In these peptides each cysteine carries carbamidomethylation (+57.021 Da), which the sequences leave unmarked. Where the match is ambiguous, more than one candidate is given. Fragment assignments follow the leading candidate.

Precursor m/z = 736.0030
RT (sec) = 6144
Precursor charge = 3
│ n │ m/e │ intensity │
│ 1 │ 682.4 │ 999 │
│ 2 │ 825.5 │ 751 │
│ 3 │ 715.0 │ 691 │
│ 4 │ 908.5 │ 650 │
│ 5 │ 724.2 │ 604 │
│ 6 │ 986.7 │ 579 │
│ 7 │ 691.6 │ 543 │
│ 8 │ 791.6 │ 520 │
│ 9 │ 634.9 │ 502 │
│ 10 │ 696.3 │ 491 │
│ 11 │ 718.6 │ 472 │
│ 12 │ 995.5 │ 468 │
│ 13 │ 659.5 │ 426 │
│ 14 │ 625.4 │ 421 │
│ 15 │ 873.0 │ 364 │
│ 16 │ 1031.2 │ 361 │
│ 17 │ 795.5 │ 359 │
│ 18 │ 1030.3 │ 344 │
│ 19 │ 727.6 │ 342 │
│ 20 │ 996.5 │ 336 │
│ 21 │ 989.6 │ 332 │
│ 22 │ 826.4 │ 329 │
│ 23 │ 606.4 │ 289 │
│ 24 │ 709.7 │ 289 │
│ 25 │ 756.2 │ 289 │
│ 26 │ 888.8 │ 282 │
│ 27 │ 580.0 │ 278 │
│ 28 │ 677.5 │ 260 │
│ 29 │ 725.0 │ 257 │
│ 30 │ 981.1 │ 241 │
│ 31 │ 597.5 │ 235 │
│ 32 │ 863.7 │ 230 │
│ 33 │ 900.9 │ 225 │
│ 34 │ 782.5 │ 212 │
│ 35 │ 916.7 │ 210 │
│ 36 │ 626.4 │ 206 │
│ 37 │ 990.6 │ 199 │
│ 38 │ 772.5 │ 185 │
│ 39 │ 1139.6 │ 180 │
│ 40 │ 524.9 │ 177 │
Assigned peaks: [(625.4, "y5"), (696.3, "y6 +A"), (825.5, "y7 +E"), (995.5, "y9 +GL"), (580.0, "y10++ +Y"), (900.9, "y16++"), (986.7, "y18++ +GN(+0.98)"), (524.9, "b10++"), (606.4, "b11++ +Y"), (634.9, "b12++ +G"), (691.6, "b13++ +L"), (756.2, "b14++ +E"), (791.6, "b15++ +A"), (873.0, "b16++ +Y"), (916.7, "b17++ +S"), (981.1, "b18++ +E"), (597.5, "b11-H2O++"), (782.5, "b15-H2O++"), (1030.3, "y19++ or b19++"), (626.4, "y5 isotope"), (826.4, "y7 isotope"), (996.5, "y9 isotope")]
Proposed sequence: M(+15.99)SGN(+0.98)GRELGEYGLEAYSEVK
Est. probability: 0.85
Next best: none close
Chemical formula: C93H144N24O36S; Calculated monoisotopic mass: 2204.9896 Da; Precursor mass error: -1.1 ppm; Explained intensity: 53%; Observed mass: 2204.987 Da; Residues the ladder does not order: M1-S2, G3-N4, G5-E10, V19-K20

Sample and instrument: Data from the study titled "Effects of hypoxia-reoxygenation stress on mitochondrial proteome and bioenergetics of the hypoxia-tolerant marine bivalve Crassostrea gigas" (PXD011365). Sample organism: Magallana gigas. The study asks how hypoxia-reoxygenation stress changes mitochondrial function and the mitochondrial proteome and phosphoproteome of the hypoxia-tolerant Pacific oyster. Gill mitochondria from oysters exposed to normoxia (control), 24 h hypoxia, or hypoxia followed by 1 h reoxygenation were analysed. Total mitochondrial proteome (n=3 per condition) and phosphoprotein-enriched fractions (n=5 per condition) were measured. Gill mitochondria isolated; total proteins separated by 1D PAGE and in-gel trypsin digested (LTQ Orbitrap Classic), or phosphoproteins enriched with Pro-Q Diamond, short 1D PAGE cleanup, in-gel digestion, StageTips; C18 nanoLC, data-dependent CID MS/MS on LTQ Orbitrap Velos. Sample details: material: gill mitochondria; extract: phosphoprotein-enriched mitochondrial proteins. Proteins were subjected to digestion with trypsin. Fragment ions were generated by CID. Fragments were measured at unit resolution, so match them within 0.5 m/z.